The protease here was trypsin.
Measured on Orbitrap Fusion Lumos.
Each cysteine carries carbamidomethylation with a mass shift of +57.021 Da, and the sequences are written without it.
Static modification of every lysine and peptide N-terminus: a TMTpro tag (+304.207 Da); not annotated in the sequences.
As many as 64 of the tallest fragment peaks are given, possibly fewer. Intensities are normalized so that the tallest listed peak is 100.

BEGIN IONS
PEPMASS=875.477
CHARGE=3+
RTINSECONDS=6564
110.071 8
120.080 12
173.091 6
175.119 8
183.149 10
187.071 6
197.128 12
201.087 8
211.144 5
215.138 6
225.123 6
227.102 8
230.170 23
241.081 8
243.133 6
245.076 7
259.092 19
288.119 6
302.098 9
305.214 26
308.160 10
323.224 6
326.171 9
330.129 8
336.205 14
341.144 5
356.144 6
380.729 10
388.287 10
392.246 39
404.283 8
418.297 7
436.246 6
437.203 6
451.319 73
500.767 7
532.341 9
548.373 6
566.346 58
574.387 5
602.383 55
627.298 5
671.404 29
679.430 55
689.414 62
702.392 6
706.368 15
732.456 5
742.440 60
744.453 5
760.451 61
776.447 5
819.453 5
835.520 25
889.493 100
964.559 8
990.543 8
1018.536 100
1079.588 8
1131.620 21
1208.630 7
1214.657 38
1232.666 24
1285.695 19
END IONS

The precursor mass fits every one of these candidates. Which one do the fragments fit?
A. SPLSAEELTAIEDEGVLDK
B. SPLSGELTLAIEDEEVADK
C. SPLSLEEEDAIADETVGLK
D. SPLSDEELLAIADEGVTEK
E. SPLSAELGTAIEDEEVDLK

Which one? A, SPLSAEELTAIEDEGVLDK.

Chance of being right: 99%
Matched peaks: int(TA) = 173.091 | int(PL-CO) = 183.149 | int(EG) = 187.071 | int(LT-H2O) = 197.128 | int(AE) = 201.087 | int(PL) = 211.144 | int(LT) = 215.138 | int(EL-H2O) = 225.123 | int(EE-H2O) = 241.081 | int(EL) = 243.133 | int(ED) = 245.076 | int(EE) = 259.092 | int(SAE) = 288.119 | int(DEG) = 302.098 | tag ion = 305.214 | int(AEE) = 330.129 | b1 = 392.246 | y1 = 451.319 | y2 = 566.346 | a3 = 574.387 | b3 = 602.383 | int(PLSAEE) = 627.298 | b4-H2O = 671.404 | y3 = 679.430 | b4 = 689.414 | a5 = 732.456 | b5-H2O = 742.440 | b5 = 760.451 | y5 = 835.520 | b6 = 889.493 | y6 = 964.559 | a7 = 990.543 | b7 = 1018.536 | y7 = 1079.588 | b8 = 1131.620 | y8 = 1208.630 | b9-H2O = 1214.657 | b9 = 1232.666 | b10-H2O = 1285.695